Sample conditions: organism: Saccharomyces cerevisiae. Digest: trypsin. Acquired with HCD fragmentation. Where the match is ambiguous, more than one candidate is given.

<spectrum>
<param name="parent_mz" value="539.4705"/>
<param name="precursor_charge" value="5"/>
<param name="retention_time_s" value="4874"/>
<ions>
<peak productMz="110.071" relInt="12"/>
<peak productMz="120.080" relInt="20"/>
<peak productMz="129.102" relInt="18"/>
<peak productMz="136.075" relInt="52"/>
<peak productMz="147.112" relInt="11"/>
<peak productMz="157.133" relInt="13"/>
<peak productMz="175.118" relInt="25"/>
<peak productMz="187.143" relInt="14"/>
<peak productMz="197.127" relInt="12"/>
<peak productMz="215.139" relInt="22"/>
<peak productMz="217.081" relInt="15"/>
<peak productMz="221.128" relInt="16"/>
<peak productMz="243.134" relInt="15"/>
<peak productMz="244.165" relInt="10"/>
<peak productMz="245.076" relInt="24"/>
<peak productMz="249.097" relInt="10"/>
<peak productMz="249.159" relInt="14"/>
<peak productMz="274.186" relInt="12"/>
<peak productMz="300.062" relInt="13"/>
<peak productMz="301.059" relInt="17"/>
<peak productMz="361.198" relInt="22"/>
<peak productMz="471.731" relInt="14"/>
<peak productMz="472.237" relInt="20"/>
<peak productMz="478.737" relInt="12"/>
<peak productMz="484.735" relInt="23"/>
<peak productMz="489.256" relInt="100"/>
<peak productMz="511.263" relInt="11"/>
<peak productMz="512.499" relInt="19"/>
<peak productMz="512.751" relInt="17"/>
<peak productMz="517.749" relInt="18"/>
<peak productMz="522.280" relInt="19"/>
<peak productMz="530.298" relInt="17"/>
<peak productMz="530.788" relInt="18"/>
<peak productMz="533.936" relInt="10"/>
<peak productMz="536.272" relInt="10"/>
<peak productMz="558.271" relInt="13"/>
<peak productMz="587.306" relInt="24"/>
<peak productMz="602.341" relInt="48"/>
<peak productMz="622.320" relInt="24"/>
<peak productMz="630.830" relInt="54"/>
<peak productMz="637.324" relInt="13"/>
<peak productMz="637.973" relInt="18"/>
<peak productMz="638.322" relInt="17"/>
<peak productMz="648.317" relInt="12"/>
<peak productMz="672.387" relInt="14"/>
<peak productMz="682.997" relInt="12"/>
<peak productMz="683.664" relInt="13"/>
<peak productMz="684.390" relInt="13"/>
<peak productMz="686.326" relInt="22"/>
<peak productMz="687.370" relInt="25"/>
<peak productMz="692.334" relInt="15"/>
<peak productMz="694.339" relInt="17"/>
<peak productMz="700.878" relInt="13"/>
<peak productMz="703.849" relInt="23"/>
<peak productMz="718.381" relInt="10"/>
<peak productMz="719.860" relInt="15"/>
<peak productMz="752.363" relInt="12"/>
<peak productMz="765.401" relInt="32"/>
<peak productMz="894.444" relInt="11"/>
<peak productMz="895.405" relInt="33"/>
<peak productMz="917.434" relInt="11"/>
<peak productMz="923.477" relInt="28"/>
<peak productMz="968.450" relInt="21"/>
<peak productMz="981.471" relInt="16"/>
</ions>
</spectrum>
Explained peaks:
y1: 175.118
y2: 361.198
y3: 489.256
y4: 602.341
y5: 765.401
y6: 894.444
y7: 981.471
b6: 692.334
y3-NH3: 472.237
b2-NH3: 249.097
b8-NH3: 917.434
imm. H: 110.071
imm. F: 120.080
imm. Y: 136.075
Interpretation: QHAFAHIESHLDKTPSEYIQWR
ID confidence: very likely
Theoretical neutral mass: 2692.3146 Da
Mass error: +0.6 ppm
Cleavages seen: 8 of 21
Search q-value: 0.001
Residues the ladder does not order: Q1-H6, I7-P15